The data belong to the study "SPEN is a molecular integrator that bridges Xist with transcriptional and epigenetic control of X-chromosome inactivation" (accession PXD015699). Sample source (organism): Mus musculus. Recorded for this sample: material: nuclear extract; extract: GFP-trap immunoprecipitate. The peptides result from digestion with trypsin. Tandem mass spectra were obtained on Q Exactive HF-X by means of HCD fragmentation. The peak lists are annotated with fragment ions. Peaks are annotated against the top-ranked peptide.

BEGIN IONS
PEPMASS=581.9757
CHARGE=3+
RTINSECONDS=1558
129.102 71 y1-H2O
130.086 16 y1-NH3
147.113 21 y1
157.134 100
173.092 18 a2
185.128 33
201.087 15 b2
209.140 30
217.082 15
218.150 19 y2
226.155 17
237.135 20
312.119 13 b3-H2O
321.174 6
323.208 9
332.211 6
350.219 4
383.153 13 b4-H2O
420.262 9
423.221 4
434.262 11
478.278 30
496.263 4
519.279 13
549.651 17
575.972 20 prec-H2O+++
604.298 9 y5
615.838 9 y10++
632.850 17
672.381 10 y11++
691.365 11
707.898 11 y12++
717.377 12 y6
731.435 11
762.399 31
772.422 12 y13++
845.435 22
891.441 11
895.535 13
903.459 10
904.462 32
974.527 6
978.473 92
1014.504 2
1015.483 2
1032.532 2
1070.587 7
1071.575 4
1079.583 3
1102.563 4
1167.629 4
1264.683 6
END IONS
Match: EAEALKQKELEQEAK - 99%
Molecular formula: C74H126N20O28 | Calculated monoisotopic mass: 1742.9050 Da | Share of listed intensity explained: 30% | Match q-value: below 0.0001 | Protein: Microfibrillar-associated protein 1A (Mfap1a, C0HKD8) | Position in protein: 216-230 | Neutral mass: 1742.905 Da | Stretches of unproven order: E1-A2, K6-E9, E11-E13
Probably co-isolated: AISEAQESVTK (2+, m/z 581.80): 185.13 b2, 434.26 y4, 691.37 y6, 762.40 y7, 891.44 y8, 978.47 y9